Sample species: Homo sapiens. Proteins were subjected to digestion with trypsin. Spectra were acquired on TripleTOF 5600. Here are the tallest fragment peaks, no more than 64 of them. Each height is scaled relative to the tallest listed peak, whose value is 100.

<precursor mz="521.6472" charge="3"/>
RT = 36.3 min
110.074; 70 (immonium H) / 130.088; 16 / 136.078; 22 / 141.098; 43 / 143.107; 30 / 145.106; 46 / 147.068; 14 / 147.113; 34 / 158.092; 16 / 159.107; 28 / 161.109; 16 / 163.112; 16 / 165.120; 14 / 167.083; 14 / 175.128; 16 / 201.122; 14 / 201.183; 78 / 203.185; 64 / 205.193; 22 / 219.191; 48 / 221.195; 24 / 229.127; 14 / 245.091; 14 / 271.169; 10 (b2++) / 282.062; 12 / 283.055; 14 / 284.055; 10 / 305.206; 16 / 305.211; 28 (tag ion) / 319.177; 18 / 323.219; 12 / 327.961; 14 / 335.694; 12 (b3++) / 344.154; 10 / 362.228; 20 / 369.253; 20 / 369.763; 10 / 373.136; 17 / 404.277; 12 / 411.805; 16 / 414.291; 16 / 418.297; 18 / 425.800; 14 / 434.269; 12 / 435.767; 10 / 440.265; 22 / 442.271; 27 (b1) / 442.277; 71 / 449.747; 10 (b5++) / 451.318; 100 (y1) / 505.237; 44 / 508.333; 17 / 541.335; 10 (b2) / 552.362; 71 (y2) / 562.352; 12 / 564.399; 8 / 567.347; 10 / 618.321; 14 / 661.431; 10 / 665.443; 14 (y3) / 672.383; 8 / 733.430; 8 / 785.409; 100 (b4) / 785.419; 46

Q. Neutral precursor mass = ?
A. By the relation M = (m/z − 1.00728) × 3, M is 1561.920 Da.

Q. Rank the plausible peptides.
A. [+304.2054]-HVEDLLTK[+304.2054] [99%]

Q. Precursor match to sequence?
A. m/z (calc) = 521.6502; error = -5.8 ppm.

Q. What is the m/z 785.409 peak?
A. m/z 785.409 is assigned as b4, that is, the first 4 residues (HVED), charge 1+.